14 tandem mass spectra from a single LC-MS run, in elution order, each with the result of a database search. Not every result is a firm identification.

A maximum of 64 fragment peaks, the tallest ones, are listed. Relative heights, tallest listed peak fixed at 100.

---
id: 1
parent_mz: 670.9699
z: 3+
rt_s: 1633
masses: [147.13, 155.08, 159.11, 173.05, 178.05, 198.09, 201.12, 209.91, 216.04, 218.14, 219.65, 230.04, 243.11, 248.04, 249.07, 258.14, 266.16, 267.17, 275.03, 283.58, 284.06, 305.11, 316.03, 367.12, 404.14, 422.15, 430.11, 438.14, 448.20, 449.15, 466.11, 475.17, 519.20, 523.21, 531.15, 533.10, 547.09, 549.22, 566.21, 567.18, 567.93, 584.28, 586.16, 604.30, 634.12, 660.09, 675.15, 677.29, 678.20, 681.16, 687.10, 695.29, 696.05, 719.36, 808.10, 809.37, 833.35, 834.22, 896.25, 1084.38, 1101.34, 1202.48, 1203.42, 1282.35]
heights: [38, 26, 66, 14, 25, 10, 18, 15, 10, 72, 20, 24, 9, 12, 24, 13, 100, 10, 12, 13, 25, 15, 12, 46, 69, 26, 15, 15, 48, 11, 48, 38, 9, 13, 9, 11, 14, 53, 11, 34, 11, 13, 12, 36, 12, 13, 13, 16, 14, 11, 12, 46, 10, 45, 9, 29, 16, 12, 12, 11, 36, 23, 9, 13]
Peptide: HQTVTQNTN[-17.0265]GNNDEAWAK
Assignment confidence: low
Other contenders: HQTVTQNTNGN[-17.0265]NDEAWAK (very low)
Labelled peaks, taking the likeliest candidate: y1 147.13; y2 218.14; y3 404.14; y4 475.17; y5 604.30; y6 719.36; y7 833.35; y10 1101.34; y11 1202.48; b2 266.16; b3 367.12; b4 466.11; b5 567.18; b5^2 284.06; b6 695.29; b7 809.37; b10^2 533.10; y2-17 201.12; b2-18 248.04; b2-17 249.07; b4-18 448.20; b5-18 549.22; b6-18 677.29; imm(W) 159.11; b4-18 iso1 449.15; y11 iso1 1203.42

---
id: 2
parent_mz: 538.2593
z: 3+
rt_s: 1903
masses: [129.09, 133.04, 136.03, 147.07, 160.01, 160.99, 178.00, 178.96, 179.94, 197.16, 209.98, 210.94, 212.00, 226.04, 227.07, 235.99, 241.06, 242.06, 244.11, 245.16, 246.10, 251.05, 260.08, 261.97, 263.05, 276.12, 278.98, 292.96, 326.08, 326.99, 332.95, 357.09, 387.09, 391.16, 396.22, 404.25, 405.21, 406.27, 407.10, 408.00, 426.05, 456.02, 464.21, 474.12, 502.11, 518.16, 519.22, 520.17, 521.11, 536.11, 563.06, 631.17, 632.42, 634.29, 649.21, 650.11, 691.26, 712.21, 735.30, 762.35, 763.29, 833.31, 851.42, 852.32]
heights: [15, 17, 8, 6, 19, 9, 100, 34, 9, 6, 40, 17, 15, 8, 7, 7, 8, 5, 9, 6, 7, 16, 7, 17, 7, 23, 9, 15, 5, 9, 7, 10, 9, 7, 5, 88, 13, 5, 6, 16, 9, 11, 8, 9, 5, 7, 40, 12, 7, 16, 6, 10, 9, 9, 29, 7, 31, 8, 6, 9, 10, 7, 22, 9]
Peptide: KDYELLC[+57.0215]GDN[+0.9840]TRK
Assignment confidence: high
Other contenders: none close
PTMs: carbamidomethylation on C7 and deamidation on N10
Chemical formula: C67H109N19O25S
Cleavages seen: 10 of 12
Labelled peaks: y1 147.07; y3 404.25; y4 519.22; y5 634.29; y6 691.26; y7 851.42; y7^2 426.05; b2 244.11; b3 407.10; b4 536.11; b5 649.21; b6 762.35; y7-18 833.31; b2-18 226.04; b4-18 518.16; b5-18 631.17; imm(Y) 136.03; y3 iso1 405.21; y4 iso1 520.17; b5 iso1 650.11; y7 iso1 852.32

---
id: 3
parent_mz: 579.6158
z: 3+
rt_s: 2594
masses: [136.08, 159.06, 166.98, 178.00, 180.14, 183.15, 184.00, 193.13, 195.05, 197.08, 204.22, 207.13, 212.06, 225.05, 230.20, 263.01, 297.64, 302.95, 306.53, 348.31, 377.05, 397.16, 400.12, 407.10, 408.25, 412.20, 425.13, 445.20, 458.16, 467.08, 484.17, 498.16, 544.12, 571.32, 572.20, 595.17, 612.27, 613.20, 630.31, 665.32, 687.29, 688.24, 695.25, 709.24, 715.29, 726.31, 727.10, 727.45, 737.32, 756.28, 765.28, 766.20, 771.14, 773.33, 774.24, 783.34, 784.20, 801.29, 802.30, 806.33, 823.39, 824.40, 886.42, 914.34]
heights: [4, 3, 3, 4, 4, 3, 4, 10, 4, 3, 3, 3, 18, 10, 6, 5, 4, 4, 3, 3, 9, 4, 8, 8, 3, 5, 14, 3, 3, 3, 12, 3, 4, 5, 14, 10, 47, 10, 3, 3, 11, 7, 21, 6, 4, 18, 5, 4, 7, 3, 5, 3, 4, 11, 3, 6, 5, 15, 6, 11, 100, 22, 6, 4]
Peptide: HSTVFDNLPNPDD[-18.0106]RK
Assignment confidence: medium
Other contenders: HSTVFDNLPNPD[-18.0106]DRK (very low)
Labelled peaks, taking the likeliest candidate: y3 400.12; y5 612.27; y6 726.31; y7 823.39; y7^2 412.20; b2 225.05; b4 425.13; b5 572.20; b6 687.29; b7 801.29; b8 914.34; y5-17 595.17; y7-17 806.33; b7-18 783.34; a2 197.08; a7 773.33; y5 iso1 613.20; b6 iso1 688.24; b7 iso1 802.30; y7 iso1 824.40

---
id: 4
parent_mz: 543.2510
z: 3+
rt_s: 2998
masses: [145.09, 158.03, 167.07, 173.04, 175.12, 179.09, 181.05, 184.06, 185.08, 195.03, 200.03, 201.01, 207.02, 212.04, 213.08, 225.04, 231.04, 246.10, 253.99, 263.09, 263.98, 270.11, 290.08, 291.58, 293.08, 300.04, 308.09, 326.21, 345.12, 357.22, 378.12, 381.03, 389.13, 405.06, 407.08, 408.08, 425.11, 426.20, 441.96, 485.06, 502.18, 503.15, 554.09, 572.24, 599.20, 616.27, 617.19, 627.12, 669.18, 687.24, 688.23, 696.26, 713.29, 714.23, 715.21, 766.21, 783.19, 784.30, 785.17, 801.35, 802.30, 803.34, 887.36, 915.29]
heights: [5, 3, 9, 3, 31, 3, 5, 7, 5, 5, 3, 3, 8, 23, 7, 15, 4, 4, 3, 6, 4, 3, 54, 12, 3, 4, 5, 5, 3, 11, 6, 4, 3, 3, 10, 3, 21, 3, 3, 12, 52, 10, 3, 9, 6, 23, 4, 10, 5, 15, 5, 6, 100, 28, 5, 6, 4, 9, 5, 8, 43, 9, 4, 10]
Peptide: HSTVFDN[+0.9840]LPNPDDR
Assignment confidence: high
Other contenders: none close
PTMs: deamidation on N7
Chemical formula: C69H102N20O26
Cleavages seen: 11 of 13
Labelled peaks: y1 175.12; y2 290.08; y4 502.18; y5 616.27; y6 713.29; y6^2 357.22; b2 225.04; b3 326.21; b4 425.11; b5 572.24; b6 687.24; b7 802.30; b8 915.29; y1-17 158.03; y4-17 485.06; y5-17 599.20; y6-17 696.26; b2-18 207.02; b3-18 308.09; b4-18 407.08; b7-18 784.30; b4-18 iso1 408.08; b4 iso1 426.20; y4 iso1 503.15; y5 iso1 617.19; b6 iso1 688.23; y6 iso1 714.23; b7-18 iso1 785.17; b7 iso1 803.34

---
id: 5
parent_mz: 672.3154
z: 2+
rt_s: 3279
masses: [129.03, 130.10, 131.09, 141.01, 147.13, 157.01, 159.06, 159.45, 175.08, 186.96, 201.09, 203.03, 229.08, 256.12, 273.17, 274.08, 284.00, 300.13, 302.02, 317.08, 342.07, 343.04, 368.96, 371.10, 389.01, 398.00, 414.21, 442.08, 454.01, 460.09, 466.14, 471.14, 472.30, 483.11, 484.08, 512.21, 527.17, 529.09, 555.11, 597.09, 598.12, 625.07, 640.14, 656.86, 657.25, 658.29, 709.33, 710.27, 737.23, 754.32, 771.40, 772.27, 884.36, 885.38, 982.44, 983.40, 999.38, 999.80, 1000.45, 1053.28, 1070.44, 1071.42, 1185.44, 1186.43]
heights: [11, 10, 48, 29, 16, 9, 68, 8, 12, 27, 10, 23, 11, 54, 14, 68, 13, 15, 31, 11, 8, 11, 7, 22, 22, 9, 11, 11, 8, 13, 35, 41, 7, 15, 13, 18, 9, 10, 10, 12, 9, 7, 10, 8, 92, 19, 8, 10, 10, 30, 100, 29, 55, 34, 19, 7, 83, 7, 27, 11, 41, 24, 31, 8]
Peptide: ASDADLNWN[-17.0265]NLK
Assignment confidence: very low
Other contenders: ASDADLNWNN[-17.0265]LK (very low)
Labelled peaks, taking the likeliest candidate: y1 147.13; y4 471.14; y5 657.25; y6 771.40; y7 884.36; y8 999.38; y9 1070.44; y10 1185.44; b3 274.08; b5 460.09; y1-18 129.03; y5-17 640.14; y6-17 754.32; y8-17 982.44; b2-18 141.01; b5-18 442.08; b6-18 555.11; a2 131.09; a4 317.08; imm(W) 159.06; y4 iso1 472.30; y5 iso1 658.29; y6 iso1 772.27; y7 iso1 885.38; y8-17 iso1 983.40; y9 iso1 1071.42; y10 iso1 1186.43

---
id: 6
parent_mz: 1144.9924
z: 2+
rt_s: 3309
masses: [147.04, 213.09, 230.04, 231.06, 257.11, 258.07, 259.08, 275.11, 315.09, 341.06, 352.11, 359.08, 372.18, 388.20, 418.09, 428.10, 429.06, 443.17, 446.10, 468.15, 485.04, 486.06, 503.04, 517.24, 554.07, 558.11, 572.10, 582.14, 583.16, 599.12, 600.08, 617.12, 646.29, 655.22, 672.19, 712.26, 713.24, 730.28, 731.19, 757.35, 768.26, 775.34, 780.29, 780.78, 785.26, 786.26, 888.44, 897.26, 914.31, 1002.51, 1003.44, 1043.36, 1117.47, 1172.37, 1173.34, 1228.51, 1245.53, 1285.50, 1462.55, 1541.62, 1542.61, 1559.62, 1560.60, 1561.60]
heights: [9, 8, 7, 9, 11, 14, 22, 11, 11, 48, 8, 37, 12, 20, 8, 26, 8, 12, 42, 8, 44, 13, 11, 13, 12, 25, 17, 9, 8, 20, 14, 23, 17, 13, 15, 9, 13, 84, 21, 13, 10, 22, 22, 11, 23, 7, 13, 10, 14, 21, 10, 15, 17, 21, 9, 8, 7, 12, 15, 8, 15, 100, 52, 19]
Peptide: C[+39.9949]SQSGNLPGC[+57.0215]QDNLEEELQK
Assignment confidence: medium
Other contenders: none close
Labelled peaks: y1 147.04; y2 275.11; y3 388.20; y4 517.24; y5 646.29; y6 775.34; y7 888.44; y8 1002.51; y9 1117.47; y10 1245.53; y12 1462.55; y13 1559.62; y13^2 780.29; b2 231.06; b3 359.08; b4 446.10; b5 503.04; b6 617.12; b7 730.28; b11 1172.37; y2-18 257.11; y2-17 258.07; y6-18 757.35; y10-17 1228.51; y13-18 1541.62; y13-17 1542.61; b2-18 213.09; b3-18 341.06; b4-18 428.10; b5-18 485.04; b6-18 599.12; b7-18 712.26; b7-17 713.24; a4 418.09; b7 iso1 731.19; y8 iso1 1003.44; b11 iso1 1173.34; y13 iso1 1560.60

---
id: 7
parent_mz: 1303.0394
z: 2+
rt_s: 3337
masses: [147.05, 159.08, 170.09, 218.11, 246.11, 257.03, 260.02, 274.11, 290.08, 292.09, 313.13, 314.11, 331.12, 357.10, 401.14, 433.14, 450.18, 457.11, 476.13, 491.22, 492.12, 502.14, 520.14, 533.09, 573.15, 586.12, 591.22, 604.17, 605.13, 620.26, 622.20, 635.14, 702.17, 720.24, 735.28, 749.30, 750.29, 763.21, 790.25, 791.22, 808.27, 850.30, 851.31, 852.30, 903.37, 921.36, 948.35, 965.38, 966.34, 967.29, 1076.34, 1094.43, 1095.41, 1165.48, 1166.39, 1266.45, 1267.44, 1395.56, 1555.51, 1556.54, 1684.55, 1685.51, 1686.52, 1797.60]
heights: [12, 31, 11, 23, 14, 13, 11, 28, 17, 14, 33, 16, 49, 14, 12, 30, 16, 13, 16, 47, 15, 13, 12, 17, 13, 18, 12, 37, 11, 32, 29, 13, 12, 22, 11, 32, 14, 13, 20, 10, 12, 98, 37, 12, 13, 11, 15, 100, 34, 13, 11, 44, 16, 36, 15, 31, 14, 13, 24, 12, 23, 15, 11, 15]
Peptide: WSGFSDGAIEC[+57.0215]ETAEN[+0.9840]TEEC[+57.0215]IAK
Assignment confidence: fairly high
Other contenders: none close
PTMs: carbamidomethylation on C11, deamidation on N16 and carbamidomethylation on C20
Chemical formula: C108H161N27O44S2
Cleavages seen: 15 of 22
Labelled peaks: y1 147.05; y2 218.11; y4 491.22; y5 620.26; y6 749.30; y7 850.30; y8 965.38; y9 1094.43; y10 1165.48; y11 1266.45; y12 1395.56; y13 1555.51; y14 1684.55; y15 1797.60; b2 274.11; b8 808.27; b9 921.36; y8-17 948.35; y9-18 1076.34; b2-17 257.03; b7-17 720.24; b8-18 790.25; b9-18 903.37; a2 246.11; a4 450.18; b3-18 or y3-18 313.13; b3 or y3 331.12; y4 iso1 492.12; y6 iso1 750.29; b8-18 iso1 791.22; y7 iso1 851.31; y8 iso1 966.34; y9 iso1 1095.41; y10 iso1 1166.39; y11 iso1 1267.44; y13 iso1 1556.54; y14 iso1 1685.51

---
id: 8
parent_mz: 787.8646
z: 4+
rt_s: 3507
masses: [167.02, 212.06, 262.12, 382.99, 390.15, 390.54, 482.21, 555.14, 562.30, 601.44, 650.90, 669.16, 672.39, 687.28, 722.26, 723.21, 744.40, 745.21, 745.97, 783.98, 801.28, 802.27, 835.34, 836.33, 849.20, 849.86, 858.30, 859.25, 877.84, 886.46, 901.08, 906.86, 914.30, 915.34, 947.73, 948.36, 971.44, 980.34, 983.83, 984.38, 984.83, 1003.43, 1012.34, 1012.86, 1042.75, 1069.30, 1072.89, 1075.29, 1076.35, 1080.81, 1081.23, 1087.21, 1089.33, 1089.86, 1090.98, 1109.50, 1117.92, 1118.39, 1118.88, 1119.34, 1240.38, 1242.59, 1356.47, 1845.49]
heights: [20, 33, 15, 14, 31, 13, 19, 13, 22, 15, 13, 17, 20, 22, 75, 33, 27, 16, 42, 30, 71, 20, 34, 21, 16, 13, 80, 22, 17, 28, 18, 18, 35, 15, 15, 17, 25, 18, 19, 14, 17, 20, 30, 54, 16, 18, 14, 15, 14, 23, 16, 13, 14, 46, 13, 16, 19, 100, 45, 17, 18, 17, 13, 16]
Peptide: [+57.0215]-HSTVFDNLPNPDDRKDYELLC[+57.0215]GDNTR
Assignment confidence: very low
Other contenders: H[+57.0215]STVFDNLPNPDDRKDYELLC[+57.0215]GDNTR (very low); HSTVFDNLPNPD[+57.0215]DRKDYELLC[+57.0215]GDNTR (very low)
Labelled peaks, taking the likeliest candidate: y3 390.15; y5 562.30; y6 722.26; y7 835.34; y8 948.36; y14^2 877.84; y16^2 983.83; y18^2 1089.86; b4 482.21; b6 744.40; b7 858.30; b8 971.44; a1 167.02; y6 iso1 723.21; b6 iso1 745.21; y7 iso1 836.33; b7 iso1 859.25

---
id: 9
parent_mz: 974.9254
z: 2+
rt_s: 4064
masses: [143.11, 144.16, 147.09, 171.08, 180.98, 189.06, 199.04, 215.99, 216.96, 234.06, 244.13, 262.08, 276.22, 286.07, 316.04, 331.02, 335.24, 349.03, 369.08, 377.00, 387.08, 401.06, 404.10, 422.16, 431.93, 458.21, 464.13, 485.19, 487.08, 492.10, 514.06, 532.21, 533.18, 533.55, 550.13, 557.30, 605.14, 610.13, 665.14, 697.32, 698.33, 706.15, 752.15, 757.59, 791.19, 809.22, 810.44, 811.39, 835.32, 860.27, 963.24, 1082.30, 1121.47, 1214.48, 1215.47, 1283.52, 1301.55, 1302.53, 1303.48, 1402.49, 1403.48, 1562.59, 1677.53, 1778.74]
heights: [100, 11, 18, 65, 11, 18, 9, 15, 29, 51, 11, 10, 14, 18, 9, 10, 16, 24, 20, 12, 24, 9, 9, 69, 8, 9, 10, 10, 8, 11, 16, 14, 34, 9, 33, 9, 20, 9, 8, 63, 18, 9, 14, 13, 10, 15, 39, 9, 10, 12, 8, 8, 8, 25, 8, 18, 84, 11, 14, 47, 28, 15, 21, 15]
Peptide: AVTDC[+57.0215]TSN[-17.0265]FC[+57.0215]LFQSTSK
Assignment confidence: medium
Other contenders: none close
Labelled peaks: y1 147.09; y2 234.06; y3 335.24; y4 422.16; y5 550.13; y6 697.32; y7 810.44; y10 1214.48; y11 1301.55; y12 1402.49; y13 1562.59; y14 1677.53; y15 1778.74; b2 171.08; b4 387.08; y2-18 215.99; y2-17 216.96; y4-18 404.10; y5-18 532.21; y5-17 533.18; y11-18 1283.52; b4-18 369.08; a2 143.11; a3 244.13; y6 iso1 698.33; y7 iso1 811.39; y10 iso1 1215.47; y11 iso1 1302.53; y12 iso1 1403.48

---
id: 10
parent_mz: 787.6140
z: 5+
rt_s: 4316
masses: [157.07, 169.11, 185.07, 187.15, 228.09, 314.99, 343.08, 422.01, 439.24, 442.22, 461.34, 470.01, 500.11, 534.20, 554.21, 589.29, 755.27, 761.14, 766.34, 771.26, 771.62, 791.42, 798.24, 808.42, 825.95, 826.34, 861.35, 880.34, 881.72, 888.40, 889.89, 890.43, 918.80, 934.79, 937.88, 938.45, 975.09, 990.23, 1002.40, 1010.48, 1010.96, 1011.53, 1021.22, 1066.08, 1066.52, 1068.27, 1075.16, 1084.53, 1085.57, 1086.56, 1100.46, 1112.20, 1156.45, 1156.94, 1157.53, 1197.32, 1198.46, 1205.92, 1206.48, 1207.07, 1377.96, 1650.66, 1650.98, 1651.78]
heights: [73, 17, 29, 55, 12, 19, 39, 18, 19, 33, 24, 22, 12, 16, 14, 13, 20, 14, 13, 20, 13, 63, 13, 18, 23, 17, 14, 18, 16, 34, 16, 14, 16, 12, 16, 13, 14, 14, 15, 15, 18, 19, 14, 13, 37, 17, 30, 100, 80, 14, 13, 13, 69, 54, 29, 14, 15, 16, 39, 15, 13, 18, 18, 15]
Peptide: AISNNEADAVTLD[-18.0106]GGLVYEAGLKPNNLKPVVAEFHGTK
Assignment confidence: very low
Other contenders: AISNNEAD[-18.0106]AVTLDGGLVYEAGLKPNNLKPVVAEFHGTK (very low)
Labelled peaks, taking the likeliest candidate: y4 442.22; y5 589.29; y8 888.40; y10 1084.53; y15 1650.98; y15^2 825.95; y16^2 889.89; y18^2 975.09; y20^2 1075.16; y21^2 1156.45; y21^3 771.62; y22^2 1206.48; y24^3 861.35; y25^3 880.34; b2 185.07; b5 500.11; y20-18^2 1066.08; y22-18^2 1197.32; b8-17 798.24; a2 157.07; y10 iso1 1085.57; y15 iso1 1651.78

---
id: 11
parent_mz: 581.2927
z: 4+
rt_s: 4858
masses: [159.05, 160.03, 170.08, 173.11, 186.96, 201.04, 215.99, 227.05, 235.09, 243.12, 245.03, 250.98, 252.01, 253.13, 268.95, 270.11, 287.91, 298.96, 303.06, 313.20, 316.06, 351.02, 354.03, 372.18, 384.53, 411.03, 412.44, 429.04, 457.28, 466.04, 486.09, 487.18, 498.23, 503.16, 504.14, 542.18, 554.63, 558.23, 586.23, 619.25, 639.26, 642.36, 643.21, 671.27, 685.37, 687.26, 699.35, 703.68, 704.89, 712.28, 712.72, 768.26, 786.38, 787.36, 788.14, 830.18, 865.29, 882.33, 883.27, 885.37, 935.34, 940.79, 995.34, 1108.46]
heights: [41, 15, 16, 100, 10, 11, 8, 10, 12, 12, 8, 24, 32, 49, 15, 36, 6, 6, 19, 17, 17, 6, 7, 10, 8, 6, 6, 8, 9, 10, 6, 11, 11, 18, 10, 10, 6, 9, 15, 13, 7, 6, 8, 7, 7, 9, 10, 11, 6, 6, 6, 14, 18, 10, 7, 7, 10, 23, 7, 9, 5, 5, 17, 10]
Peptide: TVGGKEDVIWELLNHAQEHF
Assignment confidence: high
Other contenders: none close
PTMs: none
Chemical formula: C105H156N28O32
Cleavages seen: 10 of 19
Labelled peaks: y2 303.06; y5^2 316.06; y6 768.26; y7 882.33; y8 995.34; y8^2 498.23; y9 1108.46; y9^2 554.63; y10^2 619.25; b2 201.04; b7 687.26; b8 786.38; y4-18 542.18; y7-17 865.29; a2 173.11; imm(W) 159.05; b8 iso1 787.36; y7 iso1 883.27

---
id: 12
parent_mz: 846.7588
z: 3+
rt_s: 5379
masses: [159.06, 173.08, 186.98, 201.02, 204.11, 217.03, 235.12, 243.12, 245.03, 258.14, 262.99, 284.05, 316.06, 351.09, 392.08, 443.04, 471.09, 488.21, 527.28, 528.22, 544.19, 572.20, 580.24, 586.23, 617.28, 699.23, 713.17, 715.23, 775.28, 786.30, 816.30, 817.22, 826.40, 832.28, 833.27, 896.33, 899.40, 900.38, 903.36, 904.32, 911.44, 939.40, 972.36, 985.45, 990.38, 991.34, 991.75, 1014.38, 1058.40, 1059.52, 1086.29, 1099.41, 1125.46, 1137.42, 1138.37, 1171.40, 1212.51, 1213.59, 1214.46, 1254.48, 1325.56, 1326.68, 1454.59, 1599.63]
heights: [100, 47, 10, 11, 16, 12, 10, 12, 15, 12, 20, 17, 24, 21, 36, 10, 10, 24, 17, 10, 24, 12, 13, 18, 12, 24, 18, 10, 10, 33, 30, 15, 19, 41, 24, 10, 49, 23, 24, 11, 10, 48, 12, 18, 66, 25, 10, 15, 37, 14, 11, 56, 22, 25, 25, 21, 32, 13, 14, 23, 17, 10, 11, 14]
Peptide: SVD[-18.0106]GKEDLIWELLNQAQEHFGK
Assignment confidence: medium
Other contenders: SVDGKED[-18.0106]LIWELLNQAQEHFGK (very low)
Labelled peaks, taking the likeliest candidate: y2 204.11; y3 351.09; y4 488.21; y5 617.28; y7 816.30; y9 1058.40; y10 1171.40; y10^2 586.23; y13 1599.63; y18^2 1099.41; b2 186.98; b3 284.05; b5^2 235.12; b7 713.17; b8 826.40; b9 939.40; b10 1125.46; b11 1254.48; b6-18 580.24; a9 911.44; y7 iso1 817.22; y9 iso1 1059.52

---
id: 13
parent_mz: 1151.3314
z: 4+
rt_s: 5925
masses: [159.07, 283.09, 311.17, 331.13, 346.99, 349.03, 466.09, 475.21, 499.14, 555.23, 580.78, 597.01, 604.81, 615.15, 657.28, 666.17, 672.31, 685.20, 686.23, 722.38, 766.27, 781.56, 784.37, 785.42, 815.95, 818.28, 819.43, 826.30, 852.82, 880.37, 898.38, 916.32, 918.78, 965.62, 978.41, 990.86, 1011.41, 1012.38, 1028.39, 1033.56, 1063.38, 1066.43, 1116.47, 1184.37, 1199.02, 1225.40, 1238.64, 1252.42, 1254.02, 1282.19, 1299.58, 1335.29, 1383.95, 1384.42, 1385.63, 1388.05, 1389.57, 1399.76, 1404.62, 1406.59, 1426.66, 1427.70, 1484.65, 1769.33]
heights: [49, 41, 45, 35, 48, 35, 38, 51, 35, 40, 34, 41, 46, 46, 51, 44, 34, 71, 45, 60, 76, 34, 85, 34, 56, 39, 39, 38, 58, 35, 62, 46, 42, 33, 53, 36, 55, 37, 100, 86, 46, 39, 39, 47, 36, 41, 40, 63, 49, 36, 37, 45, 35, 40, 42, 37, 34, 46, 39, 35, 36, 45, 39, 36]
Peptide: LHTDAFVPGQPFELQFLVLENE[+57.0215]YQVFVNNKPIC[+57.0215]QFAHR
Assignment confidence: very low
Other contenders: LHTDAFVPGQPFELQFLVLE[+57.0215]NEYQVFVNNKPIC[+57.0215]QFAHR (very low)
Labelled peaks, taking the likeliest candidate: y6 818.28; y8 1028.39; y11 1384.42; y19^2 1225.40; y20^2 1282.19; y22^2 1388.05; y28^2 1769.33; b6 685.20; b7 784.37; b10 1066.43; b21^2 1199.02; b7 iso1 785.42

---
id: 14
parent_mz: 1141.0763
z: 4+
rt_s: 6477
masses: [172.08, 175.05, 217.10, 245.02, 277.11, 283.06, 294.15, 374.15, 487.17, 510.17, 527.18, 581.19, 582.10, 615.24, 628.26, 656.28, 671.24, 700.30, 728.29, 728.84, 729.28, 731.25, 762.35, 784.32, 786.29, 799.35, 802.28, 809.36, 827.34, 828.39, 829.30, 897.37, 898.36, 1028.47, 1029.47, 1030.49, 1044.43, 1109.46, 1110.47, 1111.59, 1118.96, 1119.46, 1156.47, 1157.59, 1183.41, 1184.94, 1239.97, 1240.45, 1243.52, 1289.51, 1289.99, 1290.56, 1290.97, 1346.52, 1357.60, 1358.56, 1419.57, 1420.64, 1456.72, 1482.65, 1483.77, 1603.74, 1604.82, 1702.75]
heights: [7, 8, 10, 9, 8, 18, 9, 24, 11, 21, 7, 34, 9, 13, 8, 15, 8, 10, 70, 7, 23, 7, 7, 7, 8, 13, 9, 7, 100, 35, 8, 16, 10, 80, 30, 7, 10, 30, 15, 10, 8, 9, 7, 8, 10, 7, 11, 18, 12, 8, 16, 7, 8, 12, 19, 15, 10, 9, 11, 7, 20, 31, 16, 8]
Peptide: [+43.0058]-LHTDAFVPGQPFELQFLVLENEYQVFVNSKPIC[+57.0215]QFAHR
Assignment confidence: medium
Other contenders: none close
Labelled peaks: y1 175.05; y8 1028.47; y9 1156.47; y10 1243.52; y11 1357.60; y12 1456.72; y12^2 728.84; y13 1603.74; y13^2 802.28; y14 1702.75; y18^2 1118.96; y19^2 1183.41; y20^2 1240.45; y21^2 1289.99; y22^2 1346.52; y23^2 1419.57; y24^2 1483.77; b2 294.15; b4 510.17; b5 581.19; b6 728.29; b7 827.34; b10 1109.46; b13 1482.65; b7-18 809.36; a6 700.30; a7 799.35; b5 iso1 582.10; b7 iso1 828.39; y8 iso1 1029.47; b10 iso1 1110.47; y11 iso1 1358.56

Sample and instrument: Protease: trypsin. Ions fragmented via HCD. Low-resolution MS/MS; allow 0.5 m/z on fragment masses.